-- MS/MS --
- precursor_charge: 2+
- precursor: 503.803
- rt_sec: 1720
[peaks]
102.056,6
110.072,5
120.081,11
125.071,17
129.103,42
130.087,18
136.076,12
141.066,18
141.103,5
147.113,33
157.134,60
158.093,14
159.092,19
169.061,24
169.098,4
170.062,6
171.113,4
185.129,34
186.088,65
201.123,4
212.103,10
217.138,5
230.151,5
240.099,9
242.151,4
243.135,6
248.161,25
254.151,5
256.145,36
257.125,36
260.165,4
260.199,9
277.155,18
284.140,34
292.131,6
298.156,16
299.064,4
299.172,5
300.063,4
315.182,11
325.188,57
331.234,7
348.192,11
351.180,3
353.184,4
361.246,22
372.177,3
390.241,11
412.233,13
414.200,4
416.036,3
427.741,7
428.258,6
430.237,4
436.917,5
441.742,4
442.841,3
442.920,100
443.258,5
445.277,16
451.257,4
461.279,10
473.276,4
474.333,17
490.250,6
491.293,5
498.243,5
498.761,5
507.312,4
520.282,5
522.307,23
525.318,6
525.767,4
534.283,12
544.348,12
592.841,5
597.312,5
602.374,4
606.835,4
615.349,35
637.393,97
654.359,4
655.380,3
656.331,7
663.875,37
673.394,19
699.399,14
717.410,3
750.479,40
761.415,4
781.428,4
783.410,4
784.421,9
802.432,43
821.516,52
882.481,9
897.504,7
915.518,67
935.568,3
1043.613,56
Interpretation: ANAIYLLTK
ID confidence: 99%
Elemental formula: C47H79N11O13 | Theoretical neutral mass: 1005.5859 Da | Share of listed intensity explained: 34% | Bond coverage: 7 of 8 | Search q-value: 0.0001 | Neutral mass: 1005.591 Da | Order taken from the database: A1-N2
Peak labels:
- y5, 637.393
- b2, 186.088
- y7, 821.516
- y1-H2O, 129.103
- y6, 750.479
- b3, 257.125
- y1, 147.113
- y2, 248.161
- b2-NH3, 169.061
- y3, 361.246
- y1-NH3, 130.087
- y4, 474.333
- a2, 158.093
- imm(Y), 136.076
- internal AIY, 348.192
- internal IYL, 390.241
- internal AIYL, 461.279
- b3-NH3, 240.099
- internal NAI, 299.172
- y2-H2O, 230.151
- b4-NH3, 353.184
Likely interfering peptide: IAPWKIEEVNALK, 3+, precursor 504.30. Ions: b2 185.129, y2 260.199, y3 331.234, y4 445.277, y5 544.348, y6 673.394, y7 802.432, y8 915.518, y9 1043.613

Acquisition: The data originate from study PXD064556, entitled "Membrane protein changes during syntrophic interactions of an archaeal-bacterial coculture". Organisms in this study: Nitratidesulfovibrio vulgaris str. Hildenborough and Methanococcus maripaludis S2. Cleaved with trypsin. Fragmentation: HCD; instrument: Orbitrap Exploris 480.